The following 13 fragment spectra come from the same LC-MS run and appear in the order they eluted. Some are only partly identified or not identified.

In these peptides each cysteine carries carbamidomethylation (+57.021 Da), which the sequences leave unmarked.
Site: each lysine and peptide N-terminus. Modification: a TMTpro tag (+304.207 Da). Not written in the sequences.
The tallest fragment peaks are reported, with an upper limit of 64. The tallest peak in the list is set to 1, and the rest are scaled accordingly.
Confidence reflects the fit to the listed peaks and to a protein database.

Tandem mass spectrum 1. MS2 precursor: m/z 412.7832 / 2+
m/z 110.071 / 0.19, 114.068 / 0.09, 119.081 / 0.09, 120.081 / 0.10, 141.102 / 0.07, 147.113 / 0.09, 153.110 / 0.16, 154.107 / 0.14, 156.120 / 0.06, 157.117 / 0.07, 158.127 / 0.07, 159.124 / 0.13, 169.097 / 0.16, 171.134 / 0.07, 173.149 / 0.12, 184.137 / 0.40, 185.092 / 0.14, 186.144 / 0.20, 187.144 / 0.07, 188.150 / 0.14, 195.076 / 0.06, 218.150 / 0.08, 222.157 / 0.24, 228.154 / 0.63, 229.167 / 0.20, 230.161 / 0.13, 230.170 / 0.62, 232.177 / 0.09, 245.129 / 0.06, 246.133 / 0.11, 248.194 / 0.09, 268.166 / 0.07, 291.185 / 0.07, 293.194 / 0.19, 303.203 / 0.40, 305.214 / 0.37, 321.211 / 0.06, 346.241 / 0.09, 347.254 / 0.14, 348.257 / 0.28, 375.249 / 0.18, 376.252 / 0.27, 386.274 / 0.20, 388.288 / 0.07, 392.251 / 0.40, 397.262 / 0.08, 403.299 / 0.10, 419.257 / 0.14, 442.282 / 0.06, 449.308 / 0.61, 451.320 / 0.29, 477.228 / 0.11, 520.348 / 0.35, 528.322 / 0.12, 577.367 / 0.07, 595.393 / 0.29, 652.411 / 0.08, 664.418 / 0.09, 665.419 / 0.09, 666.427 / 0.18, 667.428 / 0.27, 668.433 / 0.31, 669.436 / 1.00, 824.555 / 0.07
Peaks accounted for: none
Suggested sequence: none found
Neutral mass: 823.552 Da

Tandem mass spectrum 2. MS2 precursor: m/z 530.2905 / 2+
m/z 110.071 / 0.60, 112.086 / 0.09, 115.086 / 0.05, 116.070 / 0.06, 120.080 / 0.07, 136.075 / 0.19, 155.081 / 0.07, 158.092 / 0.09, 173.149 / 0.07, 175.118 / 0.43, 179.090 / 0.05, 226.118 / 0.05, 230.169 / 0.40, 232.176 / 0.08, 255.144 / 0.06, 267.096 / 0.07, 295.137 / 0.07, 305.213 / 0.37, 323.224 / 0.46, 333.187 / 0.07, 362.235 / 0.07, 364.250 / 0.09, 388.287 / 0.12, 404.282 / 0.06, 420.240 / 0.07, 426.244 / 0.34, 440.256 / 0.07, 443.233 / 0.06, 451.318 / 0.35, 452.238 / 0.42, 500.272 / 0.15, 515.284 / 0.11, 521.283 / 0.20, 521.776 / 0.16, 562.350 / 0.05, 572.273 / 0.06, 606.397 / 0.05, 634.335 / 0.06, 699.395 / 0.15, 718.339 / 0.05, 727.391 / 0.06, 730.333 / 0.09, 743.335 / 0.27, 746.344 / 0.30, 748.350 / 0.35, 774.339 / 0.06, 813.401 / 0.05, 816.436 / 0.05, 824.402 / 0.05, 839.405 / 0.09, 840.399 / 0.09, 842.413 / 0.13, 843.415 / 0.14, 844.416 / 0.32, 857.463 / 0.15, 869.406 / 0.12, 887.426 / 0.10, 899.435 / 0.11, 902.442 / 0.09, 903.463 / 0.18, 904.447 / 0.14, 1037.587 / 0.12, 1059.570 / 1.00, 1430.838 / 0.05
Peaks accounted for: none
Suggested sequence: unassigned
Neutral mass: 1058.566 Da

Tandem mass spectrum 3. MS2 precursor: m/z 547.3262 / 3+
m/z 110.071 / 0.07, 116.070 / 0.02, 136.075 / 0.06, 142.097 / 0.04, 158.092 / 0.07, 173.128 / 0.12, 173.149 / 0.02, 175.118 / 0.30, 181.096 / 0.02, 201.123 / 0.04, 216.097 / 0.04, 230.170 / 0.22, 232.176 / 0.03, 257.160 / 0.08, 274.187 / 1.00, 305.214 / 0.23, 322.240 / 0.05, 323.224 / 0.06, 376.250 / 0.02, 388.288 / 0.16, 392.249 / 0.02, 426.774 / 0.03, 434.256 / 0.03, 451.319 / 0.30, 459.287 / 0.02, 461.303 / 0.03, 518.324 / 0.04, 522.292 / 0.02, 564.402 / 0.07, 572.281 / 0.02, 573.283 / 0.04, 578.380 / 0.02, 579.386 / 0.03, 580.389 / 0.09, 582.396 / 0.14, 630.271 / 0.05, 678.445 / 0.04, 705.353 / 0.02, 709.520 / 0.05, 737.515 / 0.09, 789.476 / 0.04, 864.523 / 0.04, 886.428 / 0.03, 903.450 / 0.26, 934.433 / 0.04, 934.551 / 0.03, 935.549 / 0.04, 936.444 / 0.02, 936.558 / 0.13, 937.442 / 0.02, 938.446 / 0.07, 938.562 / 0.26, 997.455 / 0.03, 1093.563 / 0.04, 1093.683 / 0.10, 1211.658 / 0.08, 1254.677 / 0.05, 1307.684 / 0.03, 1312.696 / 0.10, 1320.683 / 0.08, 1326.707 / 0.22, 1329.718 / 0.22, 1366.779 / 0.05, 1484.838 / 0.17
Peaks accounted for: 274.187 = y2 | 175.118 = y1 | 903.450 = y9 | 305.214 = tag ion | 1093.683 = b5 | 737.515 = b1 | 257.160 = y2-NH3 | 158.092 = y1-NH3 | 709.520 = a1 | 1366.779 = b8 | 216.097 = internal ASG | 886.428 = y9-NH3 | 705.353 = y7
Suggested sequence: KPTASGTDVR
How sure: 75%
Other contenders: another sequence or form (25%)
Neutral mass: 1638.957 Da

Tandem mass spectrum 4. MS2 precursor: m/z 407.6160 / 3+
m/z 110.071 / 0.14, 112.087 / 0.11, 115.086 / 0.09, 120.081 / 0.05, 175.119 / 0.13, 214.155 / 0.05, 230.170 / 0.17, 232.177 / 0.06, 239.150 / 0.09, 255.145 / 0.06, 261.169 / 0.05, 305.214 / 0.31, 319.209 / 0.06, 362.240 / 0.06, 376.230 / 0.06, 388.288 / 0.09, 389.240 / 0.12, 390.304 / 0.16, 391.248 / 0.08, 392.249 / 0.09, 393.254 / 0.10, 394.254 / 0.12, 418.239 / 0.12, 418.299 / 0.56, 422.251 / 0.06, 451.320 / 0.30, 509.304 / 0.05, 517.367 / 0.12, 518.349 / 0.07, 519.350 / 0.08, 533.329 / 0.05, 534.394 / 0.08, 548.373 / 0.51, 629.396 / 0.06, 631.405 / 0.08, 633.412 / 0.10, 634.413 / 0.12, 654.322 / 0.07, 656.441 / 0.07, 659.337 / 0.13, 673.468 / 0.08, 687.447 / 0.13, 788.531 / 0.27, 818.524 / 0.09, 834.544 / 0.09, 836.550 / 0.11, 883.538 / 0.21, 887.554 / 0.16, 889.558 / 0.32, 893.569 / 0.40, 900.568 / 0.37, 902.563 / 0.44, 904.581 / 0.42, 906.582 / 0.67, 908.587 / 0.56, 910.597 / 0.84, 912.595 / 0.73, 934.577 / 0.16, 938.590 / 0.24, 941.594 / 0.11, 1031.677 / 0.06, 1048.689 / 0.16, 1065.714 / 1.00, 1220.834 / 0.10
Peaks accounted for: none
Suggested sequence: unidentified
Neutral mass: 1219.826 Da

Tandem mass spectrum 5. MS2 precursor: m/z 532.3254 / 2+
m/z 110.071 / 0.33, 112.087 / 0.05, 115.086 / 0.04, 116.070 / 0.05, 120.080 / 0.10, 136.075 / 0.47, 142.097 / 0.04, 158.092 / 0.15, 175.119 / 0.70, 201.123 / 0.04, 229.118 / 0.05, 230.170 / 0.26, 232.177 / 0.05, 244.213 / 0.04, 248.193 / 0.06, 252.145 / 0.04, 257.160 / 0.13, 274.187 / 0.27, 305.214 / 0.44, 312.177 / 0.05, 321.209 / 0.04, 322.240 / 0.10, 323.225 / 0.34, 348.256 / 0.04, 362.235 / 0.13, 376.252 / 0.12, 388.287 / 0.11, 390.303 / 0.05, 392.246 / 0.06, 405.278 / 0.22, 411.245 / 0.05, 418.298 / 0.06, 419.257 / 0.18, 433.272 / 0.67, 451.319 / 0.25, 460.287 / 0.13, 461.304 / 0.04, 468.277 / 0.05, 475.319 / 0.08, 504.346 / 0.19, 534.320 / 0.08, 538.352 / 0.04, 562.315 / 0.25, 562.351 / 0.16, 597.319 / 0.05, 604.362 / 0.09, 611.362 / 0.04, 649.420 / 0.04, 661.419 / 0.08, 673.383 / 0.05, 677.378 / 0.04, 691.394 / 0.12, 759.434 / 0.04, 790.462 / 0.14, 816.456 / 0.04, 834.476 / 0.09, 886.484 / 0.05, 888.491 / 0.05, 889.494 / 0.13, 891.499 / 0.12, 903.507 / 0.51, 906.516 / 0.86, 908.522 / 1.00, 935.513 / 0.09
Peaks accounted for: 175.119 = y1 | 305.214 = tag ion | 274.187 = y2 | 158.092 = y1-NH3 | 790.462 = b5 | 460.287 = y4 | 257.160 = y2-NH3 | 376.252 = b1 | 691.394 = b4 | 604.362 = b3 | 475.319 = b2 | 112.087 = R-NH3 immonium | 673.383 = b4-H2O | 348.256 = a1
Suggested sequence: AVESVVR
How sure: 80%
Other contenders: another sequence or form (20%)
Neutral mass: 1062.636 Da

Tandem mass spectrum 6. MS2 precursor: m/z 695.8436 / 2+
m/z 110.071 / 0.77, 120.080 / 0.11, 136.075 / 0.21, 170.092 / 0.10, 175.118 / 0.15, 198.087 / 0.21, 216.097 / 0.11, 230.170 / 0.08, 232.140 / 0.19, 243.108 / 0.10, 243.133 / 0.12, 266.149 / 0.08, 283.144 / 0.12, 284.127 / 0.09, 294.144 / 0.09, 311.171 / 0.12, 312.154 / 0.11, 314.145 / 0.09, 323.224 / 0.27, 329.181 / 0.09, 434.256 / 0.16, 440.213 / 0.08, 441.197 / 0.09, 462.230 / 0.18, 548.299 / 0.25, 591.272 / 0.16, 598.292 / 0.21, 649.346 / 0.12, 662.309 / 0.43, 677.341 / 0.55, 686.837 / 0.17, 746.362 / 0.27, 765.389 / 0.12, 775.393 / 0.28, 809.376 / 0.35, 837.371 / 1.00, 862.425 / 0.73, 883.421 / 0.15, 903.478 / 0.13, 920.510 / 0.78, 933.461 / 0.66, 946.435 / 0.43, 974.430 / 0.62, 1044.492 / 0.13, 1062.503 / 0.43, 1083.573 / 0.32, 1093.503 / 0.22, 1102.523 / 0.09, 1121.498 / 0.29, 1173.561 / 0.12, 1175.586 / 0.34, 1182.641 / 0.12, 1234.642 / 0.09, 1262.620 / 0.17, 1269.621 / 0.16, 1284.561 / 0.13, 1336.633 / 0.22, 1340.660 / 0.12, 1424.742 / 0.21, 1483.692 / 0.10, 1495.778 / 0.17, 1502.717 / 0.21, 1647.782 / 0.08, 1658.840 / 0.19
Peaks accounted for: none
Suggested sequence: not identified
Neutral mass: 1389.673 Da

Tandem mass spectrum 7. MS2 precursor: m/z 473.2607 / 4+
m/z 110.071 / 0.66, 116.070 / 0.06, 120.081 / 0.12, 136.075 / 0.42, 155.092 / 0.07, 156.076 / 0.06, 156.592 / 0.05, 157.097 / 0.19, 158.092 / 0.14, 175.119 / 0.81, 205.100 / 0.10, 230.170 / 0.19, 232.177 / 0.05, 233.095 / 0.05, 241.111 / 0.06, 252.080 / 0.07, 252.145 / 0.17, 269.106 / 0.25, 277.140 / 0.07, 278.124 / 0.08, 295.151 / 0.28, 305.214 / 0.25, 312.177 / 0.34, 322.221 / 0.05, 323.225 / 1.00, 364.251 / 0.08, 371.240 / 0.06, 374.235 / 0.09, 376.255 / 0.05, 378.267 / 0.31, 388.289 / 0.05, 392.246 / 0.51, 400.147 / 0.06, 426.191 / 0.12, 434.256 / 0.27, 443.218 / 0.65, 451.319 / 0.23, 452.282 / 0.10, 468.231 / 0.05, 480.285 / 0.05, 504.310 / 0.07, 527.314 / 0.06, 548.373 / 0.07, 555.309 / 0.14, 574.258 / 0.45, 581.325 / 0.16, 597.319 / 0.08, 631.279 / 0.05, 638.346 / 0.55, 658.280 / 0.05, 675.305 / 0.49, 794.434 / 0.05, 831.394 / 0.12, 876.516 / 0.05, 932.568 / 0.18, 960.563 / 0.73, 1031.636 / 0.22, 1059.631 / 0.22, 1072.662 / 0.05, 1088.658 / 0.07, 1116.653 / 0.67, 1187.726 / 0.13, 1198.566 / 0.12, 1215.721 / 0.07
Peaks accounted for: none
Suggested sequence: no peptide assigned
Neutral mass: 1889.014 Da

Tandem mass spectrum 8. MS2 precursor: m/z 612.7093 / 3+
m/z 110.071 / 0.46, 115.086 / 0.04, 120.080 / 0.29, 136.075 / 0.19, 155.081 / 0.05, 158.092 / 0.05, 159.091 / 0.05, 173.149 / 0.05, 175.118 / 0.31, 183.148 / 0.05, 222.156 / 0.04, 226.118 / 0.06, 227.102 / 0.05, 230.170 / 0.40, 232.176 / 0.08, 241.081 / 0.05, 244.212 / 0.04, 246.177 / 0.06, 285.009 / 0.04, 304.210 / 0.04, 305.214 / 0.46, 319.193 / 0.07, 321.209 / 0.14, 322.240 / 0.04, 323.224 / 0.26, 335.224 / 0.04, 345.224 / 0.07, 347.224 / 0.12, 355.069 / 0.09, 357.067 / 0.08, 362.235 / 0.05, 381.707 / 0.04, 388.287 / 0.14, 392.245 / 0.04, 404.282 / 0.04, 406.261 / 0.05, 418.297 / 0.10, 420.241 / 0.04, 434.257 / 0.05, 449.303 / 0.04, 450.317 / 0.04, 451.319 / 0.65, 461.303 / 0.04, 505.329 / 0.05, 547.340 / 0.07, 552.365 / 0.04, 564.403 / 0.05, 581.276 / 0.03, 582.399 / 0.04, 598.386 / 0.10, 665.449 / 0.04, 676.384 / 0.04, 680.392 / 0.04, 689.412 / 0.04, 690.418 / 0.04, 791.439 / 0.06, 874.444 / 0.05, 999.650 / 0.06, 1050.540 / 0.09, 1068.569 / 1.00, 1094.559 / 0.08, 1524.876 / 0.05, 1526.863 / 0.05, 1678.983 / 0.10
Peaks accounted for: none
Suggested sequence: no peptide assigned
Neutral mass: 1835.106 Da

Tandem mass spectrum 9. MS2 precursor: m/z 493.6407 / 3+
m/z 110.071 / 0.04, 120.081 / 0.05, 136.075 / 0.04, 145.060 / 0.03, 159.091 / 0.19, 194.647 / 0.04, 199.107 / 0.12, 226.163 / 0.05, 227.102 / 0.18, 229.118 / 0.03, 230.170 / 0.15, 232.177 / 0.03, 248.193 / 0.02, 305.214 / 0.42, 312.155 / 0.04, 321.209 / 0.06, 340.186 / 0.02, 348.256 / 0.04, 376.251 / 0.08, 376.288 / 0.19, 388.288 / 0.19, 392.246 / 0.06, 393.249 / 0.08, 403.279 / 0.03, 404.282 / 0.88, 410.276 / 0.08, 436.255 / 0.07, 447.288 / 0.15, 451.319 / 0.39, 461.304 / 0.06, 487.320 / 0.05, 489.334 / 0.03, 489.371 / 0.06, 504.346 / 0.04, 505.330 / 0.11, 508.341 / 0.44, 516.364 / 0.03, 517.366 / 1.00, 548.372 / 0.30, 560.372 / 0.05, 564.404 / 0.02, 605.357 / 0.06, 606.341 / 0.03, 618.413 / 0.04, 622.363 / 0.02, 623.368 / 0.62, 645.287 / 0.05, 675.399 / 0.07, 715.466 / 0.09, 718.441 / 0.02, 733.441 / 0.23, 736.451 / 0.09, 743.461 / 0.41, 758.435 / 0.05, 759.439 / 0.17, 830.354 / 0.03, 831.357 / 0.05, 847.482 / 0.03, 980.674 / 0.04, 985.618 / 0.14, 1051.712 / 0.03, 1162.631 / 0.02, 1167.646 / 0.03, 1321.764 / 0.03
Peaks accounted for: 517.366 = b2 | 404.282 = b1 | 305.214 = tag ion | 451.319 = y1 | 548.372 = y2 | 376.288 = a1 | 715.466 = b4 | 489.371 = a2 | 226.163 = y1 2+ | 618.413 = b3
Suggested sequence: VITPDTPK
How sure: 65%
Other contenders: another sequence or form (35%)
Neutral mass: 1477.900 Da

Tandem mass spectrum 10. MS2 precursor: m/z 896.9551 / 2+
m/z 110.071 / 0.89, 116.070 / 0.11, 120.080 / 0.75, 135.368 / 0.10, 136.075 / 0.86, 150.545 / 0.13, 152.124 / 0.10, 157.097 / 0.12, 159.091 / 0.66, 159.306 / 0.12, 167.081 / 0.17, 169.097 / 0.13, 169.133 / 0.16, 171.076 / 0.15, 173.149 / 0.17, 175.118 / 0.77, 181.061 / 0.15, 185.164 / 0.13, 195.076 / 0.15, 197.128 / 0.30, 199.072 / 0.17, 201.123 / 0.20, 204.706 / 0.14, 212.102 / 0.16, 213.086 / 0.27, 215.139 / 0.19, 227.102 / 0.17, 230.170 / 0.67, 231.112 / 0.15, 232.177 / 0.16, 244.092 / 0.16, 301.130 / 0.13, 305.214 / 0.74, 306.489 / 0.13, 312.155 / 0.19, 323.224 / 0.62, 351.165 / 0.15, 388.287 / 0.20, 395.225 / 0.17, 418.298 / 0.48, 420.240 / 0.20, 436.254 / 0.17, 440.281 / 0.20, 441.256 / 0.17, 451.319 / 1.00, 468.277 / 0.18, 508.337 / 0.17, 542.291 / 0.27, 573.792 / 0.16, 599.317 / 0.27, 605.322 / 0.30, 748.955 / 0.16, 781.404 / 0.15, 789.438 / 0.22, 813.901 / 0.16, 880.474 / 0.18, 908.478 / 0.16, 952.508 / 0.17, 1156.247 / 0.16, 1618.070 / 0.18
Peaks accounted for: none
Suggested sequence: unidentified
Neutral mass: 1791.896 Da

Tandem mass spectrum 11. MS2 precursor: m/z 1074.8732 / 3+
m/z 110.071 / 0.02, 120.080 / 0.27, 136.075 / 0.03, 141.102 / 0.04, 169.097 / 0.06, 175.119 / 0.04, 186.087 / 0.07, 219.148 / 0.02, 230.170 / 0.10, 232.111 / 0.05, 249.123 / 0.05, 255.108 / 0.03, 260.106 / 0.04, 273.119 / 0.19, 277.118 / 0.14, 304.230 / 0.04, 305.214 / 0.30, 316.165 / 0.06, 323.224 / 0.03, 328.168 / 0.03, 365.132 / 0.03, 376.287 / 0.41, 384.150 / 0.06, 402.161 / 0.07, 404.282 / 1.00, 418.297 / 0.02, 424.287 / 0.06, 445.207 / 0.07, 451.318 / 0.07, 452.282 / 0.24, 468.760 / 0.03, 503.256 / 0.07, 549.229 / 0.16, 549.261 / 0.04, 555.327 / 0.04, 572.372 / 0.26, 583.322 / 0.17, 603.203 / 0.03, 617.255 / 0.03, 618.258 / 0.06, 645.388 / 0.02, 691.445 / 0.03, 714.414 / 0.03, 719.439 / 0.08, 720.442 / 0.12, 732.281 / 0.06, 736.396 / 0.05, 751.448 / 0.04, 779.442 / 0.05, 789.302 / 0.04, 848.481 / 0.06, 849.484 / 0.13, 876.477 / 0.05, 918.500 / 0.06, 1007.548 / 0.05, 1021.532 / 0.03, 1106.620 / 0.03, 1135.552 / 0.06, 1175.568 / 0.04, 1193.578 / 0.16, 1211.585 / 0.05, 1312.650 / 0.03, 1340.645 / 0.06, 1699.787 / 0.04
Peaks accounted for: 305.214 = tag ion | 120.080 = F immonium | 1193.578 = y11-H2O | 849.484 = b5 | 918.500 = b6-H2O | 876.477 = y8 | 736.396 = b4 | 1211.585 = y11 | 1007.548 = b7 | 175.119 = y1 | 549.261 = y5 | 136.075 = Y immonium | 1106.620 = b8 | 418.297 = b1
Suggested sequence: LASCLSAVFAEAPFQDGYDLTIGTSER
How sure: 90%
PTMs: only the fixed ones; Cleavages seen: 9 of 26; Taxon: Mus musculus; Neutral mass: 3221.598 Da; Order not fixed by the main ion series: A2-C4, S6-A7, F9-D16, G17-D19, L20-I22, G23-E26

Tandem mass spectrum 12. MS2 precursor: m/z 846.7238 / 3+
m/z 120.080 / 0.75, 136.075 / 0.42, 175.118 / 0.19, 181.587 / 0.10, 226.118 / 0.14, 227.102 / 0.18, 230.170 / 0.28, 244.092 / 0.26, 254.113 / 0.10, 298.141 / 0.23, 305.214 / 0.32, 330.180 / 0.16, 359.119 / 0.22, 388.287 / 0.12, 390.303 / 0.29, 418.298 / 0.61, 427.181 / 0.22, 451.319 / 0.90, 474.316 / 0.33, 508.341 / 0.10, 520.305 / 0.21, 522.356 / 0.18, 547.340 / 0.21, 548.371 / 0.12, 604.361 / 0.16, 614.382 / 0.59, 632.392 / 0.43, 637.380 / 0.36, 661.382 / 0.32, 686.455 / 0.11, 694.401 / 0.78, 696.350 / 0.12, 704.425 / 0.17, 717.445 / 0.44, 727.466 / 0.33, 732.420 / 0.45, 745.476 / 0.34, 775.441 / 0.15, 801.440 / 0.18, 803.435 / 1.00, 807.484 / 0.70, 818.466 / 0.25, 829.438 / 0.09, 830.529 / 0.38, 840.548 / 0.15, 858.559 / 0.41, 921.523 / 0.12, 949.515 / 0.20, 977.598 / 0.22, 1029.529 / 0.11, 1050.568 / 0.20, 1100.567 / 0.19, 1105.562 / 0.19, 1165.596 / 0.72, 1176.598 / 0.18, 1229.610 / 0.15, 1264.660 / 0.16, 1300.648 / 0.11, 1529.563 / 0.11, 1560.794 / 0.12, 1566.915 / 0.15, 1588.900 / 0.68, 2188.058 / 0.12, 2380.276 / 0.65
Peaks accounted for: none
Suggested sequence: not identified
Neutral mass: 2537.150 Da

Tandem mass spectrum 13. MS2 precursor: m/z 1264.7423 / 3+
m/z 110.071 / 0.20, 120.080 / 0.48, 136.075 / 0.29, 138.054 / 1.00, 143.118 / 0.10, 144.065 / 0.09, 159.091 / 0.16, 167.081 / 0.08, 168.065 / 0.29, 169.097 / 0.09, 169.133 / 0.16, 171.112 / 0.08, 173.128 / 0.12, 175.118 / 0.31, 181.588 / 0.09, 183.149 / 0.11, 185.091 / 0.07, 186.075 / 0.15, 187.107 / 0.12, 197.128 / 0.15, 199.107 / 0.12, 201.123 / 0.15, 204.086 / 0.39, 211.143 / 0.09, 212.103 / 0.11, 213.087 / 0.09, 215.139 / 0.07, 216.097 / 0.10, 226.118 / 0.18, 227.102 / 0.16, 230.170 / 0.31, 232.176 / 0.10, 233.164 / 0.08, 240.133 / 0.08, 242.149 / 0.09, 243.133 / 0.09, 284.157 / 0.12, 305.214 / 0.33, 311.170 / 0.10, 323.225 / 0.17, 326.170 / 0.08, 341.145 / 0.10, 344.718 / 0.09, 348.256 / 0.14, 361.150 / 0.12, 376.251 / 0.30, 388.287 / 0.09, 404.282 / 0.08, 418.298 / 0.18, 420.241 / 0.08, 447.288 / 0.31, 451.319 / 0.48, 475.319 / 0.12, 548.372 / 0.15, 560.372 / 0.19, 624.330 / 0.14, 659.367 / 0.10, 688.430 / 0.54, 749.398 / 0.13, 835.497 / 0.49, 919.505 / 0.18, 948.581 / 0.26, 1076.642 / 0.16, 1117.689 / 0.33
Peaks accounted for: none
Suggested sequence: unidentified
Neutral mass: 3791.205 Da

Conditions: Sampled organism(s): Mus musculus. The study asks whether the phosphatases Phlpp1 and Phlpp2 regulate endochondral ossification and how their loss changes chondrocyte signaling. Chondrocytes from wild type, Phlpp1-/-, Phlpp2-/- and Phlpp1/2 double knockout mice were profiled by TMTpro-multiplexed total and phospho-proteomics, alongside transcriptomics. Sample conditions: material: chondrocytes; extract: total protein (unenriched); fraction: 10. Protein cleavage by trypsin. These spectra were measured on Orbitrap Fusion Lumos.